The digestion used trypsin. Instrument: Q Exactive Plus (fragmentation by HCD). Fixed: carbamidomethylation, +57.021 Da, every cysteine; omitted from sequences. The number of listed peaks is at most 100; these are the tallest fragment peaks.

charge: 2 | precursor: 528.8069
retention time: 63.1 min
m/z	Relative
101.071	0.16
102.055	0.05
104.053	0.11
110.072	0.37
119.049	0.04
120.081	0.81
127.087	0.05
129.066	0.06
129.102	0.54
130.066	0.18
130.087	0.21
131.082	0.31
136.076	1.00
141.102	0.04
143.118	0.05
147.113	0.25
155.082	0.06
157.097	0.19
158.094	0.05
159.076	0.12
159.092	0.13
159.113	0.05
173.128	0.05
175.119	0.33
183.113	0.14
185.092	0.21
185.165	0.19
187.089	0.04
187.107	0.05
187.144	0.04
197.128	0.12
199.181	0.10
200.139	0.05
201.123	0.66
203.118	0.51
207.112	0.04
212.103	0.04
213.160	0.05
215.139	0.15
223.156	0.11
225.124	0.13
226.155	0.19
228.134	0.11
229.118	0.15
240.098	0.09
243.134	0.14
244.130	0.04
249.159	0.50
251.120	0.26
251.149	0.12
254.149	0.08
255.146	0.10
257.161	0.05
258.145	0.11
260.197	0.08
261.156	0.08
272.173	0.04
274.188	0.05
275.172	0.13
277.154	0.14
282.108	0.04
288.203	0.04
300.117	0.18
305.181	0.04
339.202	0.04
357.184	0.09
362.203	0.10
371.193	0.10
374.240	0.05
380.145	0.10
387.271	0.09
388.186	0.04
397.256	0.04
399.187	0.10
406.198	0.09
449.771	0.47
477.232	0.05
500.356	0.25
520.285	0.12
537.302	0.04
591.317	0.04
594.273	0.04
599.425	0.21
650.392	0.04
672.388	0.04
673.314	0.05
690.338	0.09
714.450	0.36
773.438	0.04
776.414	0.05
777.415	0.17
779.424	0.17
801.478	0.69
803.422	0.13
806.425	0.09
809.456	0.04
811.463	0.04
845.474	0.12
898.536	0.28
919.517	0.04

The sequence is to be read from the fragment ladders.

Precursor (2+) at m/z 528.8069: neutral mass 1055.599 Da.

y ions read from the C-terminal end; the starting point is water plus a proton (19.018):
y1 175.119: +156.101 = R
y2 274.188: +99.069 = V
y3 387.271: +113.083 = L/I
y4 500.356: +113.085 = L/I
y5 599.425: +99.069 = V
y6 714.450: +115.025 = D
y7 801.478: +87.028 = S
y8 898.536: +97.058 = P
The whole peptide (MH+) lies 158.07 above the last y ion, matching possibly A + S, or G + T

What the steps support is [158.07]PSDVLLVR; they leave the rest open. Any L could be I.

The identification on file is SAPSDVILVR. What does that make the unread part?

SA weighs 158.069, for the gap of 158.07.
Its calculated mass is 1055.598 Da, and the precursor gives 1055.599.

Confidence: almost certain
Fragment annotation: {"a2": 131.082, "y1-NH3": 158.094, "b2": 159.076, "y1": 175.119, "a3": 228.134, "y2-NH3": 257.161, "y2": 274.188, "internal-PSD-H2O": 282.108, "internal-PSD": 300.117, "y3": 387.271, "internal-PSDV": 399.187, "y8++": 449.771, "y4": 500.356, "y5": 599.425, "y6": 714.450, "y7": 801.478, "y8": 898.536}